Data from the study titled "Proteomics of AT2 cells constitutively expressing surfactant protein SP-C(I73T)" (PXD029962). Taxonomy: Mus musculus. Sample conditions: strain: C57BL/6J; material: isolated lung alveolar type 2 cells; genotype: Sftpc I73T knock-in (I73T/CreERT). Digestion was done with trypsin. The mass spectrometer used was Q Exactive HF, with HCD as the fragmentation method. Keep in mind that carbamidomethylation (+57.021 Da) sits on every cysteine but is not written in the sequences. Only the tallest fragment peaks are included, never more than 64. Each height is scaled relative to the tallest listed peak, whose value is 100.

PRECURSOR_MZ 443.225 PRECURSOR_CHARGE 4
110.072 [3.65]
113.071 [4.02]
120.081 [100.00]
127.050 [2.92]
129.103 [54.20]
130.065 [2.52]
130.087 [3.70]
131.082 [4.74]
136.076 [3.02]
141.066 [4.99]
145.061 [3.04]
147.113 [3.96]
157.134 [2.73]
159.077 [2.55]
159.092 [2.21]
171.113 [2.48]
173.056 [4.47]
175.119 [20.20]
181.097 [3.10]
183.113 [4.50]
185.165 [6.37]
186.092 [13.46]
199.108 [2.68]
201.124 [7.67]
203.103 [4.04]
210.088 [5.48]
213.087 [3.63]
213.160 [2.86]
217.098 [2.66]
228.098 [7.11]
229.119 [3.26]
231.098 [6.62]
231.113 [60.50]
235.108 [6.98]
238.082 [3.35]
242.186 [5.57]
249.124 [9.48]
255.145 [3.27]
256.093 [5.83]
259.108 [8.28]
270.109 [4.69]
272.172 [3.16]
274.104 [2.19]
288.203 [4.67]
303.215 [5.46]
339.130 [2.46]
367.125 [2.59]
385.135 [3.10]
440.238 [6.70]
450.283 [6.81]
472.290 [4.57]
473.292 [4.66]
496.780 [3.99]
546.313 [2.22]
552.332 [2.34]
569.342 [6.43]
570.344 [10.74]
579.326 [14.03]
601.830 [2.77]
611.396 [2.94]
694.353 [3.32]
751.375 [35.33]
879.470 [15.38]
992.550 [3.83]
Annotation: {"immonium F": 120.08, "internal GT-CO": 131.08, "internal GT-H2O": 141.07, "internal DG-CO": 145.06, "internal GT": 159.08, "internal DG": 173.06, "y1": 175.12, "internal VL-CO": 185.17, "internal EV-CO": 201.12, "internal TE-CO": 203.10, "internal TE-H2O": 213.09, "internal VL": 213.16, "internal EV": 229.12, "internal TE": 231.10, "internal LK": 242.19, "a2": 249.12, "internal DGT-H2O": 256.09, "b2-H2O": 259.11, "internal DGT": 274.10, "y2": 303.22, "y7 2+": 440.24, "y3": 450.28, "y8 2+": 496.78, "y9 2+": 546.31, "y4": 579.33, "y10-H2O 2+": 601.83, "y5": 694.35, "y6": 751.38, "y7": 879.47, "y8": 992.55}
Sequence: EFDGTEVLKGDEFKR (0.99)
Bond coverage: 9 of 14
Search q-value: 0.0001
Stretches of unproven order: E1-E6